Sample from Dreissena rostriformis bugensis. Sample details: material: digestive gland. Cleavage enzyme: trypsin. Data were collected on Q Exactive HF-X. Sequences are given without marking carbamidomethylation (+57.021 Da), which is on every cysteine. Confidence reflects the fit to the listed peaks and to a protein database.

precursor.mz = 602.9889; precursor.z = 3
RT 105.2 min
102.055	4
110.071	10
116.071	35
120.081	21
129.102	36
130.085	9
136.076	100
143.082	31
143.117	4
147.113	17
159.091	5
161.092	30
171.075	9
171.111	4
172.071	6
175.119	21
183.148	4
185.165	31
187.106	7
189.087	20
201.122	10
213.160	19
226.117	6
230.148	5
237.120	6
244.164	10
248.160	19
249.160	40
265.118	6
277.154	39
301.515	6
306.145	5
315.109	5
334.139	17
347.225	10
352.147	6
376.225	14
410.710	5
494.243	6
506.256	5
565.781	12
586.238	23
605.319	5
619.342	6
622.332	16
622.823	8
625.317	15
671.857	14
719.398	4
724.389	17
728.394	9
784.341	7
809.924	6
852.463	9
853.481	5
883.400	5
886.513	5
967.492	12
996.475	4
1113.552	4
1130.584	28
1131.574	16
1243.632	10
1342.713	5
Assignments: 116.071 -> y2-NH3++; 129.102 -> y1-H2O; 130.085 -> y1-NH3; 136.076 -> imm. Y; 147.113 -> y1; 161.092 -> a2; 171.075 -> b2-H2O; 185.165 -> internal-LV-CO; 189.087 -> b2; 201.122 -> internal-VT; 213.160 -> internal-LV; 230.148 -> y2-H2O; 237.120 -> internal-TY-CO; 248.160 -> y2; 265.118 -> internal-TY; 277.154 -> internal-YL; 334.139 -> b3-H2O; 347.225 -> y3; 352.147 -> b3; 506.256 -> internal-YDKV; 565.781 -> y9++; 622.332 -> y10++; 625.317 -> y5; 671.857 -> y11++; 719.398 -> y12-H2O++; 724.389 -> y6; 728.394 -> y12++; 809.924 -> y13++; 852.463 -> y7; 967.492 -> y8; 1113.552 -> y9-NH3; 1130.584 -> y9; 1243.632 -> y10; 1342.713 -> y11
Ranked matches:
1) STYLVIYDKVYDVTK (99%)
Monoisotopic mass: 1805.9451 Da; Backbone bonds with an ion: 12 of 14; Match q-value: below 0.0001; Source protein: Cytochrome b5 (DPMN_174108, A0A9D4IHK1); Protein positions: 20-34; Measured neutral mass: 1805.945 Da; Residues the ladder does not order: S1-T2, Y11-D12